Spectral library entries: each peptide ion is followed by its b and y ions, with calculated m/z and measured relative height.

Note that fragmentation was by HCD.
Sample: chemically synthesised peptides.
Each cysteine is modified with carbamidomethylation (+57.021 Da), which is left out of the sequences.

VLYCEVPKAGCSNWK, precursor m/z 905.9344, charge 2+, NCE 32
[
- 147.113   6 = y1
- 213.160   25 = b2
- 333.192   8 = y2
- 376.223   8 = b3
- 447.235   3 = y3
- 524.256   3 = y9++
- 534.267   4 = y4
- 536.254   3 = b4
- 573.790   1 = y10++
- 638.311   2 = y11++
- 665.296   11 = b5
- 694.298   2 = y5
- 718.326   7 = y12++
- 751.319   14 = y6
- 764.365   5 = b6
- 799.858   14 = y13++
- 822.356   16 = y7
- 856.400   5 = y14++
- 950.451   6 = y8
- 1047.504   100 = y9
- 1060.550   2 = b9
- 1146.572   15 = y10
- 1275.615   7 = y11
- 1435.646   10 = y12
- 1478.677   3 = b13
- 1598.709   5 = y13
]

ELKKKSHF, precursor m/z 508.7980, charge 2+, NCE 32
[
- 166.086   25 = y1
- 243.134   7 = b2
- 303.145   18 = y2
- 387.735   38 = y6++
- 390.177   17 = y3
- 426.259   100 = b7++
- 444.277   28 = y7++
- 518.272   23 = y4
- 646.367   56 = y5
- 714.451   9 = b6
- 774.462   37 = y6
- 851.510   11 = b7
]

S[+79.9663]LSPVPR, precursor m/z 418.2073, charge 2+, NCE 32
[
- 175.119   31 = y1
- 234.650   16 = y4++
- 272.172   52 = y2
- 278.166   5 = y5++
- 281.090   11 = b2
- 368.122   3 = b3
- 371.240   25 = y3
- 468.293   100 = y4
- 555.325   41 = y5
- 668.409   3 = y6
]

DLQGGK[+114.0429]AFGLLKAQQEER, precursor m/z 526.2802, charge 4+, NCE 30
[
- 175.119   7 = y1
- 229.118   22 = b2
- 304.162   12 = y2
- 357.177   17 = b3
- 372.212   1 = y9+++
- 380.683   1 = y6++
- 433.204   4 = y3
- 440.242   4 = y11+++
- 444.730   22 = y7++
- 501.272   29 = y8++
- 544.634   15 = y13+++
- 557.814   15 = y9++
- 561.263   9 = y4
- 563.641   13 = y14+++
- 582.648   24 = y15+++
- 586.325   100 = y10++
- 600.320   2 = b16+++
- 625.334   4 = y16+++
- 659.859   56 = y11++
- 689.321   14 = y5
- 695.378   54 = y12++
- 713.358   2 = b6
- 760.358   41 = y6
- 784.395   5 = b7
- 816.447   5 = y13++
- 844.958   2 = y14++
- 873.468   4 = y15++
- 888.453   17 = y7
- 1001.537   5 = y8
- 1171.643   1 = y10
]

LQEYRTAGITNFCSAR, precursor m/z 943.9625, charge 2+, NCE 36
[
- 175.119   60 = y1
- 242.150   54 = b2
- 246.156   12 = y2
- 333.188   14 = y3
- 371.193   28 = b3
- 493.219   9 = y4
- 640.287   13 = y5
- 677.338   4 = y12++
- 690.357   19 = b5
- 754.330   14 = y6
- 758.870   100 = y13++
- 791.405   5 = b6
- 823.391   9 = y14++
- 855.378   36 = y7
- 862.442   12 = b7
- 919.463   14 = b8
- 968.462   11 = y8
- 1025.483   48 = y9
- 1032.547   24 = b9
- 1096.520   45 = y10
- 1133.595   13 = b10
- 1197.568   59 = y11
- 1247.638   21 = b11
- 1394.706   7 = b12
]

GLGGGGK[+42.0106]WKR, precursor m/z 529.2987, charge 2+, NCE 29
[
- 171.113   16 = b2
- 175.119   9 = y1
- 228.134   4 = b3
- 285.156   2 = b4
- 303.214   4 = y2
- 342.177   1 = b5
- 358.714   2 = y5++
- 387.224   8 = y6++
- 399.199   1 = b6
- 415.735   21 = y7++
- 444.246   100 = y8++
- 489.293   7 = y3
- 500.788   16 = y9++
- 569.304   1 = b7
- 659.399   2 = y4
- 716.420   5 = y5
- 755.383   1 = b8
- 773.442   10 = y6
- 830.463   10 = y7
- 887.485   65 = y8
]